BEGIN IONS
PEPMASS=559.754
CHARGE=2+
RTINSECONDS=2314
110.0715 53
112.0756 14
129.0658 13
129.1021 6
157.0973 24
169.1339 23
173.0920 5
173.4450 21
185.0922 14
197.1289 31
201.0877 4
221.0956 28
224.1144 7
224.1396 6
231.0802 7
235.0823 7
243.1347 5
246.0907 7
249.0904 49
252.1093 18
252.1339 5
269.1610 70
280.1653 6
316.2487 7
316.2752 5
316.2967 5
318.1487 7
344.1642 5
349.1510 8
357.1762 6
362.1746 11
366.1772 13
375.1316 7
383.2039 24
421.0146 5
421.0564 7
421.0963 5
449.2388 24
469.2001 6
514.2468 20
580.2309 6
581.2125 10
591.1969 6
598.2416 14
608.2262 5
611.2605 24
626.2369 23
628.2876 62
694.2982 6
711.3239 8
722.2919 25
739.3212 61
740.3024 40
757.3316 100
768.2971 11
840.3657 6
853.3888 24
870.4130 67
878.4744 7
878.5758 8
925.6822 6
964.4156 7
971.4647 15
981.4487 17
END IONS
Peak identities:
269.1610 → y2
383.2039 → y3
514.2468 → y4
628.2876 → y5
757.3316 → y6
870.4130 → y7
971.4647 → y8
249.0904 → b2
362.1746 → b3
366.1772 → y3-NH3
611.2605 → y5-NH3
739.3212 → y6-H2O
740.3024 → y6-NH3
853.3888 → y7-NH3
185.0922 → b2-CH4SO
231.0802 → b2-H2O
344.1642 → b3-H2O
221.0956 → a2
224.1144 → internal NH-CO
243.1347 → internal IE
246.0907 → internal NM
252.1093 → internal NH
357.1762 → internal IEN
375.1316 → internal ENM
110.0715 → immonium H
Top hit: M[Oxidation]TIENMNHL
Confidence: very strong
Alternative assignments: none in contention
PTMs: oxidation on M1
Explained intensity: 64%
Bonds covered: 7 of 8
Source protein: Mini-chromosome maintenance complex-binding protein (MCMBP, Q9BTE3)
Location: 422-430
Neutral mass: 1117.493 Da
Residues whose order the peaks leave open: H8-L9

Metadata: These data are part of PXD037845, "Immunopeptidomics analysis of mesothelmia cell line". The biological source of the sample is Homo sapiens. Take into account that no protease digestion was applied to these peptides. Run on Orbitrap Fusion.